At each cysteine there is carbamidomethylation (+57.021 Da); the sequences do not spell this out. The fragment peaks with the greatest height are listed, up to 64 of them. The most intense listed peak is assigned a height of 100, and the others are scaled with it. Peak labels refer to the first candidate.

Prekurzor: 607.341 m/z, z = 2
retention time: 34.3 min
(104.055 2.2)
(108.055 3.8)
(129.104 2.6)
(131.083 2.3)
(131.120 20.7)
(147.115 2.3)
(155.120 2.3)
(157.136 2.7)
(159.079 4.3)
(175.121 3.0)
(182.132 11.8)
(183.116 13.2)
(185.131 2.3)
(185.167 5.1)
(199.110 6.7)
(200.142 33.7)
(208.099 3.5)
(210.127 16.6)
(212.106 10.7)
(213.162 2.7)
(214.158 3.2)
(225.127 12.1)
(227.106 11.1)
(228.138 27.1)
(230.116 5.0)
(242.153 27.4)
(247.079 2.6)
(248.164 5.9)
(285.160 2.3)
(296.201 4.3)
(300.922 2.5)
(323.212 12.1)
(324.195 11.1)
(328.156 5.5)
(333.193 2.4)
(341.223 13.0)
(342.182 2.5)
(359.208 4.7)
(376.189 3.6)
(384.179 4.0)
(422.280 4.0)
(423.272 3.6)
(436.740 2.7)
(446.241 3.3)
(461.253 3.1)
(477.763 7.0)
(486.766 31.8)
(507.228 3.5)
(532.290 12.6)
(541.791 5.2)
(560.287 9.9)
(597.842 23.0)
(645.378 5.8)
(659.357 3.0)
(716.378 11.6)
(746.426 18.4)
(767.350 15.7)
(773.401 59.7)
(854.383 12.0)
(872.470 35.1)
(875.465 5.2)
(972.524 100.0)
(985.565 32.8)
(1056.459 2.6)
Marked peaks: y1 = 175.12 | a2 = 214.16 | b2-17 = 225.13 | b2 = 242.15 | internal PET = 328.16 | y3 = 333.19 | y4 = 461.25 | y9-18(2+) = 477.76 | y9(2+) = 486.77 | y5 = 532.29 | y10-18(2+) = 541.79 | y6 = 645.38 | y7 = 746.43 | y8 = 875.47 | y9 = 972.52
Match: IQPETIAQASR
Probability: 99%
PTMs: none
Calculated mass: 1212.6463 Da
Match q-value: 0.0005
Neutral mass: 1212.667 Da
Order not fixed by the main ion series: I1-Q2, A9-S10
Probably co-isolated: QVIVGGVNSPSR, charge 2, m/z 606.85; its peaks: b2 = 228.14 | b3 = 341.22 | y3 = 359.21 | y4 = 446.24 | y5 = 560.29 | y6 = 659.36 | y7 = 716.38 | y8 = 773.40 | y9 = 872.47

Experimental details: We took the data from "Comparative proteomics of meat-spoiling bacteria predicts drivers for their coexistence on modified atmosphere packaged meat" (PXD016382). Digest: trypsin. Peptides were fragmented with HCD and the spectra were recorded on Q Exactive HF-X.